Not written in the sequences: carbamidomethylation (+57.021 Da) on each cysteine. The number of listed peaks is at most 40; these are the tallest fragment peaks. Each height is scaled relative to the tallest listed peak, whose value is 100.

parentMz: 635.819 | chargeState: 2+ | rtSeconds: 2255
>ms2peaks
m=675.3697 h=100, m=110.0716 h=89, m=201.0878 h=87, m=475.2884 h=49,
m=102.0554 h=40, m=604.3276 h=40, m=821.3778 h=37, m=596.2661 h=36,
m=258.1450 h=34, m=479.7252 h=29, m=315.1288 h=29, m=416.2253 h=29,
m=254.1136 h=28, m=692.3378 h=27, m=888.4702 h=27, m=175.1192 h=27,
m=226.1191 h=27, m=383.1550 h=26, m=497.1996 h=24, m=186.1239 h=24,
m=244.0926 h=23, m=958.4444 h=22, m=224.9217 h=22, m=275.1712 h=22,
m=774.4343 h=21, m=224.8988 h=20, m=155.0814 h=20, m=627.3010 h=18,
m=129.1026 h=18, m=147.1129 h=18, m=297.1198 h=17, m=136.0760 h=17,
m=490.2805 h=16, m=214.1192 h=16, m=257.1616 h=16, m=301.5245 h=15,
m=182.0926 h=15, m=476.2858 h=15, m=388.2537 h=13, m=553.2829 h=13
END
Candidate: (pyro)-QAAENVAESLQK
Est. probability: 0.99
Mods: cyclisation to pyroglutamate on the N-terminus; Theoretical neutral mass: 1269.6201 Da; Share of listed intensity explained: 66%; Backbone bonds with an ion: 9 of 11; Source protein: Single-stranded DNA-binding protein (OGH68_18500, A0ABY6I8T7); Protein positions: 62-73; Organism: Streptomyces peucetius; Precursor neutral mass: 1269.623 Da; Residues the ladder does not order: Q1-A3
Peak labels:
| m/z | ion |
|---|---|
| 675.3697 | y6 |
| 201.0878 | internal-AE |
| 475.2884 | y4 |
| 102.0554 | immonium E |
| 604.3276 | y5 |
| 596.2661 | b6 |
| 258.1450 | y2-17 |
| 315.1288 | internal-AEN |
| 254.1136 | b3 |
| 888.4702 | y8 |
| 226.1191 | a3 |
| 383.1550 | b4 |
| 497.1996 | b5 |
| 186.1239 | internal-NV-28 |
| 244.0926 | internal-EN |
| 275.1712 | y2 |
| 774.4343 | y7 |
| 155.0814 | a2 |
| 627.3010 | precursor-17^2+ |
| 129.1026 | y1-18 |
| 147.1129 | y1 |
| 297.1198 | internal-AEN-18 |
| 214.1192 | internal-NV |
| 257.1616 | y2-18 |
| 388.2537 | y3 |

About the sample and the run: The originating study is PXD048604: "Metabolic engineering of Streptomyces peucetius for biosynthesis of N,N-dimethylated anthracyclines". Organism of origin: Streptomyces peucetius subsp. caesius. Proteins were proteolysed with trypsin. The instrument in this experiment was Q Exactive HF; ions were fragmented by HCD.